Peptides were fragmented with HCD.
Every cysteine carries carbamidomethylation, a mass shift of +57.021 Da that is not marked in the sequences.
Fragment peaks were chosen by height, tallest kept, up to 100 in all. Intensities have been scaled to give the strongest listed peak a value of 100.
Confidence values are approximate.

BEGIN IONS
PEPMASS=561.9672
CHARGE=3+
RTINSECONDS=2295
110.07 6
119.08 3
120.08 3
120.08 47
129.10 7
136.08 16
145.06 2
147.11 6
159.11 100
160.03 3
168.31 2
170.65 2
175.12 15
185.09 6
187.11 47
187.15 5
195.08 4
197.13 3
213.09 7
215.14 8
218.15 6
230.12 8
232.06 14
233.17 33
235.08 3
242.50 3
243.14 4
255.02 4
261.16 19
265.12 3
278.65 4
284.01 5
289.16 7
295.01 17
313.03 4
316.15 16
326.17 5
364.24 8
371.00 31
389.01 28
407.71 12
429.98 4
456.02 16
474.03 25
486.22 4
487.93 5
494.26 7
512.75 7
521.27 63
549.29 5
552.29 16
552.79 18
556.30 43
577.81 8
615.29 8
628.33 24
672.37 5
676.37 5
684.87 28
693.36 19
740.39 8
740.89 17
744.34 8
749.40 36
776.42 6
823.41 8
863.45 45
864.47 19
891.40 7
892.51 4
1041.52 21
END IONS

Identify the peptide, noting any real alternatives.
SVELTLPNHHPFHR
How sure: near certain
Not ruled out: n/a

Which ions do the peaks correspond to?
immonium H: 110.07
immonium F: 120.08
a(2): 159.11
y(1): 175.12
b(2): 187.11
internal-LT-CO: 187.15
internal-LT-H2O: 197.13
internal-LT: 215.14
internal-EL: 243.14
y(4)^2: 278.65
b(3): 316.15
y(8)-NH3^2: 512.75
y(8)^2: 521.27
y(4): 556.30
y(9)^2: 577.81
y(10)^2: 628.33
y(11)-NH3^2: 676.37
y(11)^2: 684.87
y(5): 693.36
y(12)-H2O^2: 740.39
y(12)-NH3^2: 740.89
y(12)^2: 749.40
y(8): 1041.52

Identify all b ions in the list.
b2 and b3.

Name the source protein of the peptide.
Exocyst complex component 1 (EXOC1, Q9NV70), residues 370 to 383.

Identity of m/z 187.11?
Identity of m/z 187.11: b(2) - the first 2 residues (SV), charge 1+.